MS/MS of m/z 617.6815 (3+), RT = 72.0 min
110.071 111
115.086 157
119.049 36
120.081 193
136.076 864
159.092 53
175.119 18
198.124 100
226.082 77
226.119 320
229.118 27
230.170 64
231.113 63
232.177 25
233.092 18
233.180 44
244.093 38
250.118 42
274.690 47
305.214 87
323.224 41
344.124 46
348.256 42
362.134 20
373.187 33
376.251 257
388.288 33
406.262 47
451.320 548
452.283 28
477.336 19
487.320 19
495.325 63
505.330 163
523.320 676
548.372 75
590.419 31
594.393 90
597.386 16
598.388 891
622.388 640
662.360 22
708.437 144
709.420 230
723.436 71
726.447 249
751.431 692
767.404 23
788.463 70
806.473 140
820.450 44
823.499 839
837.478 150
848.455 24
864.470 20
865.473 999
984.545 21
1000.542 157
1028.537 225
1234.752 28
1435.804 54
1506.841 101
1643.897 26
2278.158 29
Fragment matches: {"y1": 451.320, "y2": 598.388, "y3": 726.447, "y4": 823.499, "b1": 376.251, "b2": 523.320, "b3": 622.388, "b4": 751.431, "b5": 865.473, "b6": 1028.537, "y3-H2O": 708.437, "y3-NH3": 709.420, "y4-NH3": 806.473, "b5-NH3": 848.455, "a1": 348.256, "a2": 495.325, "a3": 594.393, "a4": 723.436, "a5": 837.478, "a6": 1000.542, "internal PQ-CO": 198.124, "internal EN-H2O": 226.082, "internal PQ": 226.119, "internal VE": 229.118, "internal EN": 244.093, "internal PQF": 373.187, "immonium F": 120.081, "immonium Y": 136.076, "tag ion": 305.214}
Rank 1: [TMTpro]-AFVENYPQFK[TMTpro]
Confidence in the match: 0.99
Monoisotopic mass: 1850.0224 Da; Cleavages seen: 9 of 9; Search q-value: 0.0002; Source protein: Vacuolar protein sorting-associated protein 45 (Vps45, O08700); Protein positions: 313-322; Neutral mass: 1850.023 Da

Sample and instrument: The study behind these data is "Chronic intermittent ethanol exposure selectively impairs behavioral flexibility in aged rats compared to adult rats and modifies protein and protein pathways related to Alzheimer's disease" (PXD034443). Source organism: Rattus norvegicus. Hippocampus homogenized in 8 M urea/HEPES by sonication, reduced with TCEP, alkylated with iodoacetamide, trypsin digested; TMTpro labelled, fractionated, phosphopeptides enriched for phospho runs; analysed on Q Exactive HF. Conditions of this sample: material: hippocampus; time: aged (70 weeks old at start); tmt mix: ethanol gavage and water gavage rats; fraction: 10. The sample was digested using trypsin. Source instrument: Q Exactive HF.